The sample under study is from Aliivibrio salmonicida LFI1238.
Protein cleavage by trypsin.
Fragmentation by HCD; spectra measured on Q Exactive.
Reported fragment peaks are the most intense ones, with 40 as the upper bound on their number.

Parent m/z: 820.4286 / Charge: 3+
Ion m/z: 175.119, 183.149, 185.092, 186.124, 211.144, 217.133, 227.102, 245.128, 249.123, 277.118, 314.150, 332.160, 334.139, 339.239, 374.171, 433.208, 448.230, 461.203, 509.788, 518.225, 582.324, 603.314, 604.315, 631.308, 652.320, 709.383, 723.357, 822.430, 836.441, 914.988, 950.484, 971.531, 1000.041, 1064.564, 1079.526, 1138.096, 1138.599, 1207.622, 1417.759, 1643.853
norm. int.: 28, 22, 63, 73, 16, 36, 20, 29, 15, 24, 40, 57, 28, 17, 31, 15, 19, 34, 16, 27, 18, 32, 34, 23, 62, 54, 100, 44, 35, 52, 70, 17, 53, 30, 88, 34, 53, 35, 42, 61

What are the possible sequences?
1. SPFEGIGKPEPLKENLAGFWSR 99%

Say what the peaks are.
175.119 is y1; 183.149 is int PL-28; 185.092 is b2; 186.124 is int GK; 211.144 is int PL; 217.133 is int PF-28; 227.102 is int PE; 245.128 is int PF; 249.123 is int FE-28; 277.118 is int FE; 314.150 is b3-18; 332.160 is b3; 334.139 is int FEG; 339.239 is int PLK; 374.171 is int PFE; 433.208 is a4; 448.230 is y3; 461.203 is b4; 518.225 is b5; 582.324 is int PLKEN; 603.314 is a6; 604.315 is y10^2; 631.308 is b6; 652.320 is y5; 709.383 is y12^2; 723.357 is y6; 822.430 is y14^2; 836.441 is y7; 914.988 is y16^2; 950.484 is y8; 971.531 is y17^2; 1000.041 is y18^2; 1064.564 is y19^2; 1079.526 is y9; 1138.096 is y20^2; 1138.599 is y20^2 isotope; 1207.622 is y10; 1417.759 is y12; 1643.853 is y14

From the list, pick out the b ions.
b2, b3, b4, b5 and b6.

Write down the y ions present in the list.
y1, y3, y5, y6, y7, y8, y9, y10, y12, y14, y16, y17, y18, y19 and y20.

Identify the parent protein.
Toxin YoeB (yoeB, B6ERH6), residues 39 to 60.

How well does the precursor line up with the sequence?
By calculation the m/z is 820.4288, which means an error of -0.2 ppm.